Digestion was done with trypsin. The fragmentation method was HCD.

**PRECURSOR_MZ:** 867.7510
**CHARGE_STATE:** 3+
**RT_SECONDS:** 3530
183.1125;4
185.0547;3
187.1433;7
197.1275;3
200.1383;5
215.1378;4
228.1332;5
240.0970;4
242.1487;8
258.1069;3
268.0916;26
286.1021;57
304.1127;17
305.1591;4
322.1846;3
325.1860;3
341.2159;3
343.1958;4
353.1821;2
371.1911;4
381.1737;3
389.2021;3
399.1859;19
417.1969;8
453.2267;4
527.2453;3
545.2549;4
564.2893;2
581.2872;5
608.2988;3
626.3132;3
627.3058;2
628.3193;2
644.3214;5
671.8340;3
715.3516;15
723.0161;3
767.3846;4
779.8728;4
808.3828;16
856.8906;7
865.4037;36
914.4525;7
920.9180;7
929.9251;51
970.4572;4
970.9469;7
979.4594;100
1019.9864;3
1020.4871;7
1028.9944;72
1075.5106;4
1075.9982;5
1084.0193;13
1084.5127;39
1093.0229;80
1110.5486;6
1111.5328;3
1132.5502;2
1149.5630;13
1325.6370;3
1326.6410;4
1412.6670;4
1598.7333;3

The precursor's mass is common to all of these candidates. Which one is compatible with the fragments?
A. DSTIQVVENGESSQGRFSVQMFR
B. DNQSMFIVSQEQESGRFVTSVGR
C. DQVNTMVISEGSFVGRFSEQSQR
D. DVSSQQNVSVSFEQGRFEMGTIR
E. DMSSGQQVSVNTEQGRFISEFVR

Chosen: A (DSTIQVVENGESSQGRFSVQMFR). Matched b and y ions by option: 21 for A, 0 for B, 0 for C, 0 for D and 0 for E.

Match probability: 99%
Peaks accounted for: 185.0547 = b2-H2O, 187.1433 = int. TI-CO, 197.1275 = int. TI-H2O, 200.1383 = int. QV-CO, 215.1378 = int. TI, 228.1332 = int. QV, 242.1487 = int. IQ, 286.1021 = b3-H2O, 304.1127 = b3, 305.1591 = y2-NH3, 322.1846 = y2, 325.1860 = int. TIQ-H2O, 341.2159 = int. IQV, 343.1958 = int. TIQ, 389.2021 = a4, 399.1859 = b4-H2O, 417.1969 = b4, 453.2267 = y3, 527.2453 = b5-H2O, 545.2549 = b5, 564.2893 = y9++, 581.2872 = y4, 626.3132 = b6-H2O, 628.3193 = y10++, 644.3214 = b6, 671.8340 = y11++, 715.3516 = y12++, 767.3846 = y6, 779.8728 = y13++, 808.3828 = y14++, 856.8906 = y15-NH3++, 865.4037 = y15++, 914.4525 = y7, 920.9180 = y16-H2O++, 929.9251 = y16++, 970.4572 = y17-H2O++, 970.9469 = y17-NH3++, 979.4594 = y17++, 1019.9864 = y18-H2O++, 1020.4871 = y18-NH3++, 1028.9944 = y18++, 1084.0193 = y19-H2O++, 1084.5127 = y19-NH3++, 1093.0229 = y19++, 1110.5486 = y9-NH3, 1149.5630 = y20++, 1325.6370 = y11-NH3, 1326.6410 = y11-NH3 M+1, 1412.6670 = y12-NH3, 1598.7333 = y14-NH3